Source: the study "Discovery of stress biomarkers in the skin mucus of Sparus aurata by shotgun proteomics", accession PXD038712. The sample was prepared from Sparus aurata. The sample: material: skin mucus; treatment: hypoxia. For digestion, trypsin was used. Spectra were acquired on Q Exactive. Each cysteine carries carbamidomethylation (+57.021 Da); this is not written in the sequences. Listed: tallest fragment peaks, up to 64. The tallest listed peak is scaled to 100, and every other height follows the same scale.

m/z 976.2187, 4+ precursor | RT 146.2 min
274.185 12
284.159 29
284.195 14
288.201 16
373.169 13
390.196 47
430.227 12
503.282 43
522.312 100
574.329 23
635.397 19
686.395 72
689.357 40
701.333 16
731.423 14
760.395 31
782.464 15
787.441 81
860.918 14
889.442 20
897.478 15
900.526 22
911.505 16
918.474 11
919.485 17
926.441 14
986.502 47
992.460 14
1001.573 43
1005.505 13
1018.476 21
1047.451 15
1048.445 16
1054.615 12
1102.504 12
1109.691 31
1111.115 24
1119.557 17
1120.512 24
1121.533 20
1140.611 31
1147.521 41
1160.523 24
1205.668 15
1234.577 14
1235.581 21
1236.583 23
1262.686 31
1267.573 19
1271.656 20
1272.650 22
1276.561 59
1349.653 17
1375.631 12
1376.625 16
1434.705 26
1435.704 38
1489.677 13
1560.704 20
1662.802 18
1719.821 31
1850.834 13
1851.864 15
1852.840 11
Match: STLQETTAEGM(+15.99)QTTLNTNLMGPMYMTQEFLPHLR selected as M+1 (0.45); alternatively STVQKTTAEGM(+15.99)QTTLNTNLM(+15.99)GPMYMTQEFLPHLR (0.45)
The evidence is split between these peptides.
Precursor neutral mass: 3900.846 Da (M+1 peak)
Peak labels (top candidate): 284.159 [b3-H2O] | 288.201 [y2] | 430.227 [b4] | 522.312 [y4] | 635.397 [y5] | 782.464 [y6] | 911.505 [y7] | 1018.476 [b10] | 1140.611 [y9] | 1271.656 [y10] | 1272.650 [y10 M+1] | 1434.705 [y11] | 1435.704 [y11 M+1] | 1662.802 [y13] | 1719.821 [y14]